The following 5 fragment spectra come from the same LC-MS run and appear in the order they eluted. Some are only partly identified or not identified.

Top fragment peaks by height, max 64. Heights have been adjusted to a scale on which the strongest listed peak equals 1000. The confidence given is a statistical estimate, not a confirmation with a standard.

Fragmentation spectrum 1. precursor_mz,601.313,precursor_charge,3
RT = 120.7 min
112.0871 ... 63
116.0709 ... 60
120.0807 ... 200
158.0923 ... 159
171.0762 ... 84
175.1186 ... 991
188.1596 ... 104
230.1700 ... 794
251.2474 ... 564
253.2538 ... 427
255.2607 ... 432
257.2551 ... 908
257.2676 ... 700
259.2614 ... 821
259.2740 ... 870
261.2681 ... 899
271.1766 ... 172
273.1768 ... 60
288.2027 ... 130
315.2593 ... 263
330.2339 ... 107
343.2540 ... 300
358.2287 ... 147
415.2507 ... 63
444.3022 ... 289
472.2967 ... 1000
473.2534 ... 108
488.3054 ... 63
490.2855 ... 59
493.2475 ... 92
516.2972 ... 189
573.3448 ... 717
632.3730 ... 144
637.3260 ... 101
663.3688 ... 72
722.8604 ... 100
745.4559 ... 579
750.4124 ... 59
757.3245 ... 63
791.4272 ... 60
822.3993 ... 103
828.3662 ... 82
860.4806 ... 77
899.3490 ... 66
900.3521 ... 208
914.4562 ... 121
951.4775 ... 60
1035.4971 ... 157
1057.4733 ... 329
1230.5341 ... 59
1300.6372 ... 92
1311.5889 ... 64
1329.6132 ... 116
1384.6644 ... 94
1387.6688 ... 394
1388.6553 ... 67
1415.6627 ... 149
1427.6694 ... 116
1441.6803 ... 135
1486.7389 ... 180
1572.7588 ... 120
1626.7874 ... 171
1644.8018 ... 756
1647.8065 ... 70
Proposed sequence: (+229.16)-QGTFQEDLGTSVLR with a sodium ion in place of a proton (+21.982 Da) (unlocalised), probability 90%
Precursor neutral mass: 1800.917 Da
Fragment ions:
112.0871 ... 63 = imm R-NH3
116.0709 ... 60 = n/a
120.0807 ... 200 = imm F
158.0923 ... 159 = y1-NH3
171.0762 ... 84 = n/a
175.1186 ... 991 = y1
188.1596 ... 104 = n/a
230.1700 ... 794 = tag ion
251.2474 ... 564 = n/a
253.2538 ... 427 = n/a
255.2607 ... 432 = n/a
257.2551 ... 908 = n/a
257.2676 ... 700 = n/a
259.2614 ... 821 = n/a
259.2740 ... 870 = n/a
261.2681 ... 899 = n/a
271.1766 ... 172 = y2-NH3
273.1768 ... 60 = n/a
288.2027 ... 130 = y2
315.2593 ... 263 = n/a
330.2339 ... 107 = a1
343.2540 ... 300 = n/a
358.2287 ... 147 = b1
415.2507 ... 63 = b2
444.3022 ... 289 = n/a
472.2967 ... 1000 = n/a
473.2534 ... 108 = n/a
488.3054 ... 63 = a3
490.2855 ... 59 = n/a
493.2475 ... 92 = n/a
516.2972 ... 189 = b3
573.3448 ... 717 = n/a
632.3730 ... 144 = y6
637.3260 ... 101 = n/a
663.3688 ... 72 = b4
722.8604 ... 100 = y13++
745.4559 ... 579 = y7
750.4124 ... 59 = n/a
757.3245 ... 63 = n/a
791.4272 ... 60 = b5
822.3993 ... 103 = n/a
828.3662 ... 82 = n/a
860.4806 ... 77 = y8
899.3490 ... 66 = n/a
900.3521 ... 208 = n/a
914.4562 ... 121 = n/a
951.4775 ... 60 = n/a
1035.4971 ... 157 = n/a
1057.4733 ... 329 = b7
1230.5341 ... 59 = n/a
1300.6372 ... 92 = n/a
1311.5889 ... 64 = b10-NH3
1329.6132 ... 116 = n/a
1384.6644 ... 94 = n/a
1387.6688 ... 394 = y12
1388.6553 ... 67 = n/a
1415.6627 ... 149 = b11
1427.6694 ... 116 = y13-NH3
1441.6803 ... 135 = n/a
1486.7389 ... 180 = n/a
1572.7588 ... 120 = n/a
1626.7874 ... 171 = n/a
1644.8018 ... 756 = n/a
1647.8065 ... 70 = n/a

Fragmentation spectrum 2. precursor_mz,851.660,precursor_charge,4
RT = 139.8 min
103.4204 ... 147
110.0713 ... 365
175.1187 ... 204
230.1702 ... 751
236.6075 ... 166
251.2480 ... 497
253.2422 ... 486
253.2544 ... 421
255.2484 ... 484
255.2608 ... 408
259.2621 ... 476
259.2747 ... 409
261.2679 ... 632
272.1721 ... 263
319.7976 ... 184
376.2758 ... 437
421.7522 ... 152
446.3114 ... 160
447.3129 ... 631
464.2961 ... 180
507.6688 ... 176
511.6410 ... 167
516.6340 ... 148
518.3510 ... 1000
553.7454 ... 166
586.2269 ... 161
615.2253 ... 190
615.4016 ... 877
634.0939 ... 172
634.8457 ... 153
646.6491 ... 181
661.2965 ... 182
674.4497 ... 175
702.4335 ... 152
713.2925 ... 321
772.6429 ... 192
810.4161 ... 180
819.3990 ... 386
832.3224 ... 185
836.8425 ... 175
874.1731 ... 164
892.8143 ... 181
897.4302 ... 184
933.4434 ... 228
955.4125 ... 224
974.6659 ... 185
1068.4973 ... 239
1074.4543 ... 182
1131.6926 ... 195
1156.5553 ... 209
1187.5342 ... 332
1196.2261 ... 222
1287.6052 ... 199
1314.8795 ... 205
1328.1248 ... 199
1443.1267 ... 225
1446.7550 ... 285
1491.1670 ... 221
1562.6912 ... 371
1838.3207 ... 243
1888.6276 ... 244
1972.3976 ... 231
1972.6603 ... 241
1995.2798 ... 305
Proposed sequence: TMDEHVIELPDTRSC(+57.02)DVILAMDC(+57.02)SPAAK(+229.16), probability 90%
Mods: carbamidomethylation on C15, carbamidomethylation on C23 and a TMT 6/10/11-plex tag on K28 | Calculated mass: 3402.6131 Da | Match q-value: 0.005 | Precursor neutral mass: 3402.611 Da
Fragment ions:
103.4204 ... 147 = n/a
110.0713 ... 365 = imm H
175.1187 ... 204 = n/a
230.1702 ... 751 = tag ion
236.6075 ... 166 = n/a
251.2480 ... 497 = n/a
253.2422 ... 486 = n/a
253.2544 ... 421 = n/a
255.2484 ... 484 = n/a
255.2608 ... 408 = n/a
259.2621 ... 476 = n/a
259.2747 ... 409 = n/a
261.2679 ... 632 = n/a
272.1721 ... 263 = n/a
319.7976 ... 184 = n/a
376.2758 ... 437 = y1
421.7522 ... 152 = n/a
446.3114 ... 160 = n/a
447.3129 ... 631 = y2
464.2961 ... 180 = n/a
507.6688 ... 176 = n/a
511.6410 ... 167 = n/a
516.6340 ... 148 = n/a
518.3510 ... 1000 = y3
553.7454 ... 166 = n/a
586.2269 ... 161 = n/a
615.2253 ... 190 = n/a
615.4016 ... 877 = y4
634.0939 ... 172 = n/a
634.8457 ... 153 = n/a
646.6491 ... 181 = n/a
661.2965 ... 182 = n/a
674.4497 ... 175 = n/a
702.4335 ... 152 = y5
713.2925 ... 321 = b6
772.6429 ... 192 = n/a
810.4161 ... 180 = y13++
819.3990 ... 386 = n/a
832.3224 ... 185 = n/a
836.8425 ... 175 = n/a
874.1731 ... 164 = n/a
892.8143 ... 181 = n/a
897.4302 ... 184 = n/a
933.4434 ... 228 = n/a
955.4125 ... 224 = b8
974.6659 ... 185 = n/a
1068.4973 ... 239 = b9
1074.4543 ... 182 = n/a
1131.6926 ... 195 = n/a
1156.5553 ... 209 = n/a
1187.5342 ... 332 = n/a
1196.2261 ... 222 = n/a
1287.6052 ... 199 = n/a
1314.8795 ... 205 = n/a
1328.1248 ... 199 = n/a
1443.1267 ... 225 = n/a
1446.7550 ... 285 = n/a
1491.1670 ... 221 = n/a
1562.6912 ... 371 = n/a
1838.3207 ... 243 = n/a
1888.6276 ... 244 = n/a
1972.3976 ... 231 = n/a
1972.6603 ... 241 = n/a
1995.2798 ... 305 = n/a

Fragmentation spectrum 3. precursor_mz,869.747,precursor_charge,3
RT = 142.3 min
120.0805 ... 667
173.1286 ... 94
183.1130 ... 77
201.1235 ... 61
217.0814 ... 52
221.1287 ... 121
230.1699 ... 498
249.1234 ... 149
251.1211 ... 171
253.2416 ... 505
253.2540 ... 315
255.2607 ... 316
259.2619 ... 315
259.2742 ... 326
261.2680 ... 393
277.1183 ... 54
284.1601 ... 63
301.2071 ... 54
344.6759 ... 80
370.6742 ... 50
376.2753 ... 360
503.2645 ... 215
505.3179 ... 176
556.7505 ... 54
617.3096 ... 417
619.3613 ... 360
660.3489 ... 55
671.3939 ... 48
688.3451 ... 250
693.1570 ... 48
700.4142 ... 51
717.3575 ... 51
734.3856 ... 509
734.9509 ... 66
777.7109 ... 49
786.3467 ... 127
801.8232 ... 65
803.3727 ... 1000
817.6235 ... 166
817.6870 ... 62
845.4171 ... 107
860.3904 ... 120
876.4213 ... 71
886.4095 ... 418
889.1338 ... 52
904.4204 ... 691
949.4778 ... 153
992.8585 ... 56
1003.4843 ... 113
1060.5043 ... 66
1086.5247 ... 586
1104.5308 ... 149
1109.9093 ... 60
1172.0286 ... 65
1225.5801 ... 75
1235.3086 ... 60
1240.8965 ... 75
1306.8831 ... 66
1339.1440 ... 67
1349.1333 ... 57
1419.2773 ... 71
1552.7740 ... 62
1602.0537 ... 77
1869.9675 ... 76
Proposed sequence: (+229.16)-ASDNADTVTFMFESQN(+0.98)NEK(+229.16), probability 98%
Mods: a TMT 6/10/11-plex tag on the N-terminus, deamidation on N16 and a TMT 6/10/11-plex tag on K19 | Calculated mass: 2606.2212 Da | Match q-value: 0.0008 | Precursor neutral mass: 2606.219 Da
Fragment ions:
120.0805 ... 667 = imm F
173.1286 ... 94 = internal TV-CO
183.1130 ... 77 = internal TV-H2O
201.1235 ... 61 = internal TV
217.0814 ... 52 = internal DT
221.1287 ... 121 = internal TF-CO
230.1699 ... 498 = tag ion
249.1234 ... 149 = internal TF
251.1211 ... 171 = n/a
253.2416 ... 505 = n/a
253.2540 ... 315 = n/a
255.2607 ... 316 = n/a
259.2619 ... 315 = n/a
259.2742 ... 326 = n/a
261.2680 ... 393 = n/a
277.1183 ... 54 = internal FE
284.1601 ... 63 = n/a
301.2071 ... 54 = b1
344.6759 ... 80 = n/a
370.6742 ... 50 = n/a
376.2753 ... 360 = y1
503.2645 ... 215 = b3
505.3179 ... 176 = y2
556.7505 ... 54 = n/a
617.3096 ... 417 = b4
619.3613 ... 360 = y3
660.3489 ... 55 = a5
671.3939 ... 48 = n/a
688.3451 ... 250 = b5
693.1570 ... 48 = n/a
700.4142 ... 51 = n/a
717.3575 ... 51 = y4-NH3
734.3856 ... 509 = y4
734.9509 ... 66 = n/a
777.7109 ... 49 = n/a
786.3467 ... 127 = b6-NH3
801.8232 ... 65 = n/a
803.3727 ... 1000 = b6
817.6235 ... 166 = n/a
817.6870 ... 62 = n/a
845.4171 ... 107 = y5-NH3
860.3904 ... 120 = n/a
876.4213 ... 71 = a7
886.4095 ... 418 = b7-H2O
889.1338 ... 52 = n/a
904.4204 ... 691 = b7
949.4778 ... 153 = y6
992.8585 ... 56 = n/a
1003.4843 ... 113 = b8
1060.5043 ... 66 = y7-H2O
1086.5247 ... 586 = b9-H2O
1104.5308 ... 149 = b9
1109.9093 ... 60 = n/a
1172.0286 ... 65 = n/a
1225.5801 ... 75 = y8
1235.3086 ... 60 = n/a
1240.8965 ... 75 = n/a
1306.8831 ... 66 = n/a
1339.1440 ... 67 = n/a
1349.1333 ... 57 = n/a
1419.2773 ... 71 = n/a
1552.7740 ... 62 = n/a
1602.0537 ... 77 = n/a
1869.9675 ... 76 = n/a

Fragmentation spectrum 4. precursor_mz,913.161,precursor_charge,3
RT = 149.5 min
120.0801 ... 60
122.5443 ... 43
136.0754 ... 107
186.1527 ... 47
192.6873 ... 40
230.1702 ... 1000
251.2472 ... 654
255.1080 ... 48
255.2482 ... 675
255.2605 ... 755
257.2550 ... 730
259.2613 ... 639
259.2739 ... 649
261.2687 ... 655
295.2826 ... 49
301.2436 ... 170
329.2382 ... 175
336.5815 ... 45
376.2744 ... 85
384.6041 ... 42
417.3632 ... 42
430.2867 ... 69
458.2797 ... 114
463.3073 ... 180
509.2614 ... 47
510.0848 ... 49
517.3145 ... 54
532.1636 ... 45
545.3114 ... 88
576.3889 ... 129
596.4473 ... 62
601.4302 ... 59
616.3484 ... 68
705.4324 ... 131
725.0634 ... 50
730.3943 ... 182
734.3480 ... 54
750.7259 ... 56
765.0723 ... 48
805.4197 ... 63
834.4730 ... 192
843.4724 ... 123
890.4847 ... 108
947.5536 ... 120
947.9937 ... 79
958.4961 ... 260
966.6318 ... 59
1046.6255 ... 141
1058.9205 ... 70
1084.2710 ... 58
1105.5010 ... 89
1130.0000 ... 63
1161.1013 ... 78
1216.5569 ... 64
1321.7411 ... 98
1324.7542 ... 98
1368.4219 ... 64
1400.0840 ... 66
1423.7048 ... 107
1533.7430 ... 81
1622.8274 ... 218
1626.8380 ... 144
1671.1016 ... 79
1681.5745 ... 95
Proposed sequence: (+229.16)-VESANLN(+0.98)GEDRYIVIEELSK(+229.16), probability 90%
Mods: a TMT 6/10/11-plex tag on the N-terminus, deamidation on N7 and a TMT 6/10/11-plex tag on K20 | Calculated mass: 2736.4587 Da | Precursor neutral mass: 2736.461 Da
Fragment ions:
120.0801 ... 60 = n/a
122.5443 ... 43 = n/a
136.0754 ... 107 = imm Y
186.1527 ... 47 = n/a
192.6873 ... 40 = n/a
230.1702 ... 1000 = tag ion
251.2472 ... 654 = n/a
255.1080 ... 48 = n/a
255.2482 ... 675 = n/a
255.2605 ... 755 = n/a
257.2550 ... 730 = n/a
259.2613 ... 639 = n/a
259.2739 ... 649 = n/a
261.2687 ... 655 = n/a
295.2826 ... 49 = n/a
301.2436 ... 170 = a1
329.2382 ... 175 = b1
336.5815 ... 45 = n/a
376.2744 ... 85 = y1
384.6041 ... 42 = n/a
417.3632 ... 42 = n/a
430.2867 ... 69 = a2
458.2797 ... 114 = b2
463.3073 ... 180 = y2
509.2614 ... 47 = n/a
510.0848 ... 49 = n/a
517.3145 ... 54 = a3
532.1636 ... 45 = n/a
545.3114 ... 88 = b3
576.3889 ... 129 = y3
596.4473 ... 62 = n/a
601.4302 ... 59 = n/a
616.3484 ... 68 = b4
705.4324 ... 131 = y4
725.0634 ... 50 = n/a
730.3943 ... 182 = b5
734.3480 ... 54 = n/a
750.7259 ... 56 = n/a
765.0723 ... 48 = n/a
805.4197 ... 63 = n/a
834.4730 ... 192 = y5
843.4724 ... 123 = b6
890.4847 ... 108 = y13++
947.5536 ... 120 = y6
947.9937 ... 79 = y14++
958.4961 ... 260 = b7
966.6318 ... 59 = n/a
1046.6255 ... 141 = y7
1058.9205 ... 70 = n/a
1084.2710 ... 58 = n/a
1105.5010 ... 89 = n/a
1130.0000 ... 63 = n/a
1161.1013 ... 78 = n/a
1216.5569 ... 64 = n/a
1321.7411 ... 98 = n/a
1324.7542 ... 98 = n/a
1368.4219 ... 64 = n/a
1400.0840 ... 66 = n/a
1423.7048 ... 107 = n/a
1533.7430 ... 81 = n/a
1622.8274 ... 218 = n/a
1626.8380 ... 144 = n/a
1671.1016 ... 79 = n/a
1681.5745 ... 95 = n/a

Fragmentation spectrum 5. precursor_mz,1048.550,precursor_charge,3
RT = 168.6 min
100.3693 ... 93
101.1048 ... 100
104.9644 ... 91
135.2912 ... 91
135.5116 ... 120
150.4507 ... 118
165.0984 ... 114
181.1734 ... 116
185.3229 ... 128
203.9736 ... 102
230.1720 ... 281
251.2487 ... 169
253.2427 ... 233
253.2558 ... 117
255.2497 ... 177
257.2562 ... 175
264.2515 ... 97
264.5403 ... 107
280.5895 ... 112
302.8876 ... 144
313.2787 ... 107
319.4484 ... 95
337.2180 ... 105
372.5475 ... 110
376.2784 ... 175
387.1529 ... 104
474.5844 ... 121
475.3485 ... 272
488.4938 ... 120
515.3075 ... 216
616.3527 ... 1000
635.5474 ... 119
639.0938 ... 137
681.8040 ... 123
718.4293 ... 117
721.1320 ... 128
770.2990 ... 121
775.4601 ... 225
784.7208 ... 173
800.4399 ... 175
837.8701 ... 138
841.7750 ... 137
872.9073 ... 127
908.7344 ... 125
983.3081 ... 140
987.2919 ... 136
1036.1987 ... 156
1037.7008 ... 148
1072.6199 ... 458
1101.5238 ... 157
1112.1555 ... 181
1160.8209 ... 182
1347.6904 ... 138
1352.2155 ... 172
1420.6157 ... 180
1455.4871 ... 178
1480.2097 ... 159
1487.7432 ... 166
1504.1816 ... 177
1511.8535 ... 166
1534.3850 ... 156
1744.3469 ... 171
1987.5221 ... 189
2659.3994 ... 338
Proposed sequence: (+229.16)-GDITPSENGVDANVVLEMPSIGQDVK(+229.16) selected as M+1, probability 75% / (+229.16)-GDITPSEN(+0.98)GVDANVVLEMPSIGQDVK(+229.16), probability 15%
Deamidation and a 13C precursor both add about 1 Da.
Precursor neutral mass: 3142.628 Da (M+1 peak)
Fragment ions (top candidate):
100.3693 ... 93 = n/a
101.1048 ... 100 = n/a
104.9644 ... 91 = n/a
135.2912 ... 91 = n/a
135.5116 ... 120 = n/a
150.4507 ... 118 = n/a
165.0984 ... 114 = n/a
181.1734 ... 116 = n/a
185.3229 ... 128 = n/a
203.9736 ... 102 = n/a
230.1720 ... 281 = tag ion
251.2487 ... 169 = n/a
253.2427 ... 233 = n/a
253.2558 ... 117 = n/a
255.2497 ... 177 = n/a
257.2562 ... 175 = n/a
264.2515 ... 97 = n/a
264.5403 ... 107 = n/a
280.5895 ... 112 = n/a
302.8876 ... 144 = n/a
313.2787 ... 107 = n/a
319.4484 ... 95 = n/a
337.2180 ... 105 = n/a
372.5475 ... 110 = n/a
376.2784 ... 175 = y1
387.1529 ... 104 = n/a
474.5844 ... 121 = n/a
475.3485 ... 272 = y2
488.4938 ... 120 = n/a
515.3075 ... 216 = b3
616.3527 ... 1000 = b4
635.5474 ... 119 = n/a
639.0938 ... 137 = n/a
681.8040 ... 123 = n/a
718.4293 ... 117 = y4
721.1320 ... 128 = n/a
770.2990 ... 121 = n/a
775.4601 ... 225 = y5
784.7208 ... 173 = n/a
800.4399 ... 175 = b6
837.8701 ... 138 = n/a
841.7750 ... 137 = n/a
872.9073 ... 127 = n/a
908.7344 ... 125 = n/a
983.3081 ... 140 = n/a
987.2919 ... 136 = n/a
1036.1987 ... 156 = n/a
1037.7008 ... 148 = n/a
1072.6199 ... 458 = y8
1101.5238 ... 157 = n/a
1112.1555 ... 181 = n/a
1160.8209 ... 182 = n/a
1347.6904 ... 138 = n/a
1352.2155 ... 172 = n/a
1420.6157 ... 180 = n/a
1455.4871 ... 178 = n/a
1480.2097 ... 159 = n/a
1487.7432 ... 166 = n/a
1504.1816 ... 177 = n/a
1511.8535 ... 166 = n/a
1534.3850 ... 156 = n/a
1744.3469 ... 171 = n/a
1987.5221 ... 189 = n/a
2659.3994 ... 338 = n/a

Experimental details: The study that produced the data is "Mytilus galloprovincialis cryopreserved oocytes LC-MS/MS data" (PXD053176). In terms of species, the sample is from Mytilus galloprovincialis. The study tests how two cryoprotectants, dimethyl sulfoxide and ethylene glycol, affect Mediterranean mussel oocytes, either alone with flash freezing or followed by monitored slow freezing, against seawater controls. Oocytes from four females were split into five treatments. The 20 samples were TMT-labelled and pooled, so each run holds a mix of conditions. Protein extraction, acetone precipitation, TCEP reduction, iodoacetamide alkylation, trypsin digestion, TMT10plex labelling, multiplexing and pre-fractionation into 8 fractions; LC-ESI-MS/MS on an LTQ Orbitrap Elite. Experimental condition: material: oocytes; multiplexed conditions: seawater control, DMSO 1.5 M, ethylene glycol 1.5 M, each cryoprotectant with flash freezing or monitored slow freezing; fraction: 3. Proteolysis was carried out with trypsin. MS instrument: LTQ Orbitrap Elite.